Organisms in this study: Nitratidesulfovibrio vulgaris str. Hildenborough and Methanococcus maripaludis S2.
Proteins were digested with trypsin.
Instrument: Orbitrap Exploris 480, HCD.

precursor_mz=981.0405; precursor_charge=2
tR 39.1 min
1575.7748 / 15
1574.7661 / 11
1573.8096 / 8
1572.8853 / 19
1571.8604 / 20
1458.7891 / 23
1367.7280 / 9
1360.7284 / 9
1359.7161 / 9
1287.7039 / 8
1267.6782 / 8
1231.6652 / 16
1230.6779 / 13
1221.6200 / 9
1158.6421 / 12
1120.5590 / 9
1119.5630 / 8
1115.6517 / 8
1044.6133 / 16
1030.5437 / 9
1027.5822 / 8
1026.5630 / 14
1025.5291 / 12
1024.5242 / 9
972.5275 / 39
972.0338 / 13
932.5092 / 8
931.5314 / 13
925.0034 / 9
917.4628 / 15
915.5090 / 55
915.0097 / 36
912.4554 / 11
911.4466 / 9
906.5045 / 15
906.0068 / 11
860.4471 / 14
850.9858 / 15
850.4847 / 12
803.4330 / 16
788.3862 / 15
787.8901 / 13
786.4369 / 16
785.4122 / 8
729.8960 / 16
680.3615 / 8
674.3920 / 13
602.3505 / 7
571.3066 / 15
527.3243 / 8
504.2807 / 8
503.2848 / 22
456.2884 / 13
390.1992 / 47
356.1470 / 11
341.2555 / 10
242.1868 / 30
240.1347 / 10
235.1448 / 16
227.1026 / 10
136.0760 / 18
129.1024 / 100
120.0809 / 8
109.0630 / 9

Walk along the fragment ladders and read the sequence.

The 2+ precursor ion, m/z 981.0405, has neutral mass 1960.066 Da.

With water plus a proton (19.018) as the starting point, the y ladder from the C-terminus reads:
y ion 390.1992: +371.1814 = a gap (residues unknown)
y ion 503.2848: +113.0856 = L/I
y ion 602.3505: +99.0657 = V
y ion 917.4628: +315.1123 = tentatively E + W, order unknown
y ion 1030.5437: +113.0809 = L/I
y ion 1158.6421: +128.0984 = K
The gap from the last y ion to the whole peptide (MH+) is 802.43, which corresponds to a gap (residues unknown)

From a start of one proton (1.007), the b ions read from the N-terminal end:
b2 242.1868: +241.1795 = tentatively K + L/I, order unknown
b3 341.2555: +99.0687 = V
b4 456.2884: +115.0329 = D
b5 527.3243: +71.0359 = A
b6 674.3920: +147.0677 = F
b7 803.4330: +129.0410 = E
b8 931.5314: +128.0984 = K
b9 1044.6133: +113.0819 = L/I
b10 1115.6517: +71.0384 = A
b11 1230.6779: +115.0262 = D
b12 1359.7161: +129.0382 = E
b13 1458.7891: +99.0730 = V
b14 1571.8604: +113.0713 = L/I
Spacing between the final b ion and MH+ minus water: 371.20 = a gap (residues unknown)

So far the sequence reads {241.1795}VDAFEKLADEVL{371.1814}, with masses in place of the unread parts. Mass does not tell L from I, so L stands for either.

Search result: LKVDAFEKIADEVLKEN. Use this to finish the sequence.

LK accounts for the 241.1795 gap (calc. 241.179).
KEN accounts for the 371.1814 gap (calc. 371.180).
Peptide mass: 1960.052 Da (calculated).

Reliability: secure
Annotation: 390.1992 y_3; 503.2848 y_4; 602.3505 y_5; 917.4628 y_8; 1030.5437 y_9; 1158.6421 y_10; 860.4471 y_15²⁺; 242.1868 b_2; 341.2555 b_3; 456.2884 b_4; 527.3243 b_5; 674.3920 b_6; 803.4330 b_7; 931.5314 b_8; 1044.6133 b_9; 1115.6517 b_10; 1230.6779 b_11; 1359.7161 b_12; 680.3615 b_12²⁺; 1458.7891 b_13; 729.8960 b_13²⁺; 1571.8604 b_14; 786.4369 b_14²⁺; 850.4847 b_15²⁺; 915.0097 b_16²⁺; 571.3066 y_10-NH3²⁺; 785.4122 b_7-H2O; 1027.5822 b_9-NH3; 906.0068 b_16-H2O²⁺; 906.5045 b_16-NH3²⁺; 972.0338 precursor-H2O²⁺; 972.5275 precursor-NH3²⁺; 120.0809 imm. F; 850.9858 b_15²⁺+i; 915.5090 b_16²⁺+i; 1360.7284 b_12+i